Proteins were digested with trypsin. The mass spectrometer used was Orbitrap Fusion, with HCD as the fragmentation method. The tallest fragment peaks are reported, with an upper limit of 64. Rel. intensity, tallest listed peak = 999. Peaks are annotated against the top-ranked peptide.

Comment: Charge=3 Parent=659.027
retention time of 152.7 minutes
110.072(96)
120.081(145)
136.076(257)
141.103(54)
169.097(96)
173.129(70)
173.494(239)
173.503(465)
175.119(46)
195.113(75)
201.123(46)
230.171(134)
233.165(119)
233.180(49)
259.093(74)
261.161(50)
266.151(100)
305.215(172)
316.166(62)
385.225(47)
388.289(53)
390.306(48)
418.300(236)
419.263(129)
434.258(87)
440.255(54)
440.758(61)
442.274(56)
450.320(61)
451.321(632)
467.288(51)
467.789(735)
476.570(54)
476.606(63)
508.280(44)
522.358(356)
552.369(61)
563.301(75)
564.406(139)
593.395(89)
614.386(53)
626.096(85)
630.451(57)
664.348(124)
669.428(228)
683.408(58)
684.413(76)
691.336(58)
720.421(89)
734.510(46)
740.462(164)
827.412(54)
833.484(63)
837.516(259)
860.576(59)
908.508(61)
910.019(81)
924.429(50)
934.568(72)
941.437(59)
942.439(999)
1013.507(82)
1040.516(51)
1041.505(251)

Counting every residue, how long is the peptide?
Residues: 12.

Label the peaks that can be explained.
[(451.321, "y1"), (522.358, "y2"), (669.428, "y3"), (740.462, "y4"), (837.516, "y5"), (419.263, "y5 2+"), (934.568, "y6"), (467.789, "y6 2+"), (434.258, "b1"), (563.301, "b2"), (664.348, "b3"), (827.412, "b4"), (942.439, "b5"), (1041.505, "b6"), (924.429, "b5-H2O"), (1013.507, "a6"), (141.103, "internal PA-CO"), (169.097, "internal PA"), (195.113, "internal PP"), (266.151, "internal PPA"), (316.166, "internal PAF"), (120.081, "imm. F"), (136.076, "imm. Y"), (305.215, "intact tag")]

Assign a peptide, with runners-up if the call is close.
[TMTpro]-EETYDVPPAFAK[TMTpro] - 99%